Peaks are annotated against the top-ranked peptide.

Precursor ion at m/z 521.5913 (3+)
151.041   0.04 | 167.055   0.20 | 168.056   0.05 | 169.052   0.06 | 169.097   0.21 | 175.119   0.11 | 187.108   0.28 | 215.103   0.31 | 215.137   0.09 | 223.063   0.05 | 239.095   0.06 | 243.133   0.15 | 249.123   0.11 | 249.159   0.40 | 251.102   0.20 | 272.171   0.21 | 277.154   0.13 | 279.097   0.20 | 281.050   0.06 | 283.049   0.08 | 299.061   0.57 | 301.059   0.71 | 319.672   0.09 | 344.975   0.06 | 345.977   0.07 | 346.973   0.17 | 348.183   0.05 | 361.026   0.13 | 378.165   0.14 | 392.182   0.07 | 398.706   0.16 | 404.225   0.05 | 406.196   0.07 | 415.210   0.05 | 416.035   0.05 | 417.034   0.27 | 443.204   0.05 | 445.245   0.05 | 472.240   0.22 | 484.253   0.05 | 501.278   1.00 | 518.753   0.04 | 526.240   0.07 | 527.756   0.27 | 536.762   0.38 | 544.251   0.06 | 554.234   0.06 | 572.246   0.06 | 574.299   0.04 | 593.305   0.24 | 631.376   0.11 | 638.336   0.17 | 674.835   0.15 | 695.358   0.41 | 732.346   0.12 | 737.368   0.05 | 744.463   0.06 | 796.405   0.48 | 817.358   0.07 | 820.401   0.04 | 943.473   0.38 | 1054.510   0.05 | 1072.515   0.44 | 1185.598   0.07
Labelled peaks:
175.119,y1 +R
404.225,y3 +TQ
501.278,y4 +P
638.336,y5 +H
319.672,y5++
695.358,y6 +G
348.183,y6++
796.405,y7 +T
398.706,y7++
943.473,y8 +F
472.240,y8++
1072.515,y9 +E
536.762,y9++
1185.598,y10 +I
593.305,y10++
674.835,y11++ +Y
732.346,y12++ +D
215.103,b2 +VD
378.165,b3 +Y
484.253,y4-NH3
1054.510,y9-H2O
527.756,y9-H2O++
187.108,a2
215.137,int(IE-CO)
243.133,int(IE)
249.123,int(FT)
249.159,int(YI-CO)
251.102,int(DY-CO)
277.154,int(YI)
279.097,int(DY)
392.182,int(DYI)
406.196,int(YIE)
443.204,int(FTGH)
Likeliest peptide: VDYIEFTGHPTQR
ID confidence: very high
PTMs: none | Formula: C70H103N19O22 | Monoisotopic mass: 1561.7525 Da | Precursor mass error: -0.3 ppm | Protein match: cysteine desulfurase (nifS2, O66947) | Residues: 289-301 | Neutral mass: 1561.752 Da | Order not fixed by the main ion series: T11-Q12

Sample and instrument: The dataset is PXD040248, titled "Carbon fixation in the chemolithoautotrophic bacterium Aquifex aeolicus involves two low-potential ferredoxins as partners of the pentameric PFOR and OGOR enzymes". Organism(s): Aquifex aeolicus. Sample details: strain: VF5; material: cells; medium: SME mineral medium with thiosulfate under H2/CO2; time: late exponential phase; extract: total protein extract (5% SDS), S-Trap digestion. Digestion enzyme: trypsin. Peptides were fragmented with HCD and the spectra were recorded on Q Exactive.